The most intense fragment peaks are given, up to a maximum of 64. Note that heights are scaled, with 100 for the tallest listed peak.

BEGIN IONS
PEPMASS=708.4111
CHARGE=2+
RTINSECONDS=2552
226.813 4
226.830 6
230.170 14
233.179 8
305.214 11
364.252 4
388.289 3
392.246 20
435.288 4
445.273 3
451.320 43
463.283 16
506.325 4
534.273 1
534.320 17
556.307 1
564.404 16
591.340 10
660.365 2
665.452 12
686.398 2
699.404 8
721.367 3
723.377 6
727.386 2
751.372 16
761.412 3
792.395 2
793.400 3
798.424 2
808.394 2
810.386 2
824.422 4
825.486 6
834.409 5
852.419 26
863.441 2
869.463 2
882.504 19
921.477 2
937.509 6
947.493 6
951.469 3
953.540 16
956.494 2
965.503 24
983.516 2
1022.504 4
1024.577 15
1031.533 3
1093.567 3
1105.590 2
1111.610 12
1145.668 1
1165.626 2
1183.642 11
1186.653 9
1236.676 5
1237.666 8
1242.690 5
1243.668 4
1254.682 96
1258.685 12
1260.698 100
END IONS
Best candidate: [TMTpro]-SAAGC[Carbamidomethyl]TIK[TMTpro] [99%]
Calculated mass: 1414.8099 Da; Error: -1.6 ppm; Share of listed intensity explained: 47%; Cleavages seen: 7 of 7; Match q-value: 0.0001; Precursor neutral mass: 1414.808 Da; Residues the ladder does not order: none
Fragment annotation: intact tag (305.214); a1 (364.252); b1 (392.246); a2 (435.288); b2-H2O (445.273); y1 (451.320); b2 (463.283); a3 (506.325); b3 (534.320); y2 (564.404); b4 (591.340); y3 (665.452); parent-H2O++ (699.404); a5 (723.377); b5 (751.372); a6 (824.422); y4 (825.486); b6-H2O (834.409); b6 (852.419); y5 (882.504); a7 (937.509); b7-H2O (947.493); y6 (953.540); b7 (965.503); y7 (1024.577)

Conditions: Protease used: trypsin. The peptides were measured on Orbitrap Fusion Lumos.